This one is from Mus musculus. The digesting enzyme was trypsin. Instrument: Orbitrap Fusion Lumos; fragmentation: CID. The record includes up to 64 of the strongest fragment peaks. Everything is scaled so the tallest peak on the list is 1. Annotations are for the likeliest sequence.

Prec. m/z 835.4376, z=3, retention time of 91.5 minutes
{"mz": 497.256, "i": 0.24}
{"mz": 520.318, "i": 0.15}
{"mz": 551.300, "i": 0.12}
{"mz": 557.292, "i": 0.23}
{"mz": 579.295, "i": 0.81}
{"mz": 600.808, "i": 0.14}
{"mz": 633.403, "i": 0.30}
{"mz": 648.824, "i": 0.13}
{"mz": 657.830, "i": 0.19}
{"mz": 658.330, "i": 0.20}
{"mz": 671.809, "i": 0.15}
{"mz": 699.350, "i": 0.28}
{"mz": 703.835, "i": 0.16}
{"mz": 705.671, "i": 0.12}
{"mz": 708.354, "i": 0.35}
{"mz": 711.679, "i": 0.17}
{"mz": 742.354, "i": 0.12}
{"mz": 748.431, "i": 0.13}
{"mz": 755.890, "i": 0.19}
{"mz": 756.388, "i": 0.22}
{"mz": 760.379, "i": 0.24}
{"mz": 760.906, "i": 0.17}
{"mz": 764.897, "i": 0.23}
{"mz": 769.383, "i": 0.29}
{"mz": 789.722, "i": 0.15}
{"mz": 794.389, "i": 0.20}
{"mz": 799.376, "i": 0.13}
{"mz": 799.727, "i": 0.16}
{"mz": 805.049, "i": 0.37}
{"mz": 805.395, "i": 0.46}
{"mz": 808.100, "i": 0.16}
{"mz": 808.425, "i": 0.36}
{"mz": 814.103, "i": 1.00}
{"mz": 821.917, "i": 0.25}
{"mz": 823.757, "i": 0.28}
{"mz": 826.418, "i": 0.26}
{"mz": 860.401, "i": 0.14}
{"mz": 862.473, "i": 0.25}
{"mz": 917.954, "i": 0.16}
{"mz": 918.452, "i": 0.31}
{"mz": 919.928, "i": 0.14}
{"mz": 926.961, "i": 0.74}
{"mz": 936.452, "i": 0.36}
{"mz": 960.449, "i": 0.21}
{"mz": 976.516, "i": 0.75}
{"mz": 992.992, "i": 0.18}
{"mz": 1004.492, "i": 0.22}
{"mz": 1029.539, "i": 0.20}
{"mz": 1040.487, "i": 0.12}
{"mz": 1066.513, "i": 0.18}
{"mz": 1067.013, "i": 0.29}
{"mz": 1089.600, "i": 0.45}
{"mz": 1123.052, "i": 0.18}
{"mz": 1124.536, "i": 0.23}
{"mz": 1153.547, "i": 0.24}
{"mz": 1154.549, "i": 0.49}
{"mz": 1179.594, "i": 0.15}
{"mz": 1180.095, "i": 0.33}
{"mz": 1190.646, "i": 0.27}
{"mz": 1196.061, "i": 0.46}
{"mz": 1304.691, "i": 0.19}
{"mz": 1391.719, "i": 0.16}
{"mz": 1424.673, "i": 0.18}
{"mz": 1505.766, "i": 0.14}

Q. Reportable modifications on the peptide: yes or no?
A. Yes. Mods: oxidation on M19.

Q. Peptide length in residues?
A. 22 amino acid residues.

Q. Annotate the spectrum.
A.
520.318  y4
633.403  y5 +I
748.431  y6 +D
862.473  y7 +N
976.516  y8 +N
1089.600  y9 +L
1190.646  y10 +T
1304.691  y11 +N
1391.719  y12 +S
1505.766  y13 +N
926.961  y16^2 +PSY
557.292  b10^2
600.808  b11^2 +S
657.830  b12^2 +N
708.354  b13^2 +T
764.897  b14^2 +L
821.917  b15^2 +N
936.452  b17^2 +ND
992.992  b18^2 +I
1066.513  b19^2 +M(+15.99)
1123.052  b20^2 +L
1179.594  b21^2 +I
917.954  y16-H2O^2
918.452  y16-NH3^2
648.824  b12-H2O^2
699.350  b13-H2O^2
755.890  b14-H2O^2
756.388  b14-NH3^2
814.103  p-CH4SO^3
658.330  b12^2 iso1
1067.013  b19^2 iso1
1180.095  b21^2 iso1

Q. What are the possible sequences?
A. SKSIVHPSYNSNTLNNDIM(+15.99)LIK [firm, 99%]

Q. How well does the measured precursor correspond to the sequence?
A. theoretical_mz=835.4320; error=+6.7 ppm.

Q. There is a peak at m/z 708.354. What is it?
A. The ion b13^2 gives the peak at m/z 708.354; it corresponds to the first 13 residues (SKSIVHPSYNSNT), charge 2+.